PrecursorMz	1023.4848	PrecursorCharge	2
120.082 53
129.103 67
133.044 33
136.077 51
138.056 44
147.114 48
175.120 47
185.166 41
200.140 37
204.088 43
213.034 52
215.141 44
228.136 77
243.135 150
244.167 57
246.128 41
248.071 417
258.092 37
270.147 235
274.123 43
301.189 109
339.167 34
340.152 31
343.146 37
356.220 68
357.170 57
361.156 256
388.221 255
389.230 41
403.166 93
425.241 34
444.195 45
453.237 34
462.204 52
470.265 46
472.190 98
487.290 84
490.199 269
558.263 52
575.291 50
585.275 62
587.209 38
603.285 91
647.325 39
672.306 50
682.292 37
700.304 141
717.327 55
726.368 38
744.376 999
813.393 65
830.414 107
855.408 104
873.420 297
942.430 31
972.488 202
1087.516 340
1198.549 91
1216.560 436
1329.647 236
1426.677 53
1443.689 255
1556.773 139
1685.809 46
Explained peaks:
ion	m/z
y1 +K	147.114
y2 +P	244.167
y3 +G	301.189
y4 +S	388.221
y5 +V	487.290
y6 +C(cam)	647.325
y7 +P	744.376
y8 +E	873.420
y9 +V	972.488
y10 +D	1087.516
y11 +E	1216.560
y12 +L	1329.647
y13 +N	1443.689
y14 +L	1556.773
y15 +E	1685.809
b2 +SC(cam)	248.071
b3 +L	361.156
b4 +E	490.199
b5 +L	603.285
b6 +N	717.327
b7 +L	830.414
y1-H2O	129.103
y5-NH3	470.265
y7-H2O	726.368
y8-H2O	855.408
y11-H2O	1198.549
b3-H2O	343.146
b4-H2O	472.190
b5-H2O	585.275
b6-NH3	700.304
b7-NH3	813.393
b8-NH3	942.430
a4	462.204
a5	575.291
internal-LN-CO	200.140
internal-LE-CO	215.141
internal-LN	228.136
internal-LE	243.135
internal-C(cam)L-CO	246.128
internal-PC(cam)	258.092
internal-C(cam)L	274.123
internal-LEL	356.220
internal-C(cam)LE	403.166
internal-PC(cam)VS	444.195
imm(C(cam))	133.044
Top candidate: SC(cam)LELNLEDVEPC(cam)VSGPK
How sure: high
Mods: carbamidomethylation on C2 and carbamidomethylation on C13 | Share of listed intensity explained: 86% | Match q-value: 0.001 | From protein: Aconitate hydratase 1 (ACO1, Q42560) | Protein's organism: Arabidopsis thaliana | Neutral mass: 2044.955 Da | Stretches of unproven order: S1-C2

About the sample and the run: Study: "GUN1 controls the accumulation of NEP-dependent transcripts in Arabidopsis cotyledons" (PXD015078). The material is from Arabidopsis thaliana. Sample conditions: strain: Col-0; genotype: wild type; material: seedlings (cotyledons); treatment: lincomycin; time: 6 days after sowing; extract: soluble protein fraction. Protein digestion was performed with trypsin. The instrument used was Q Exactive.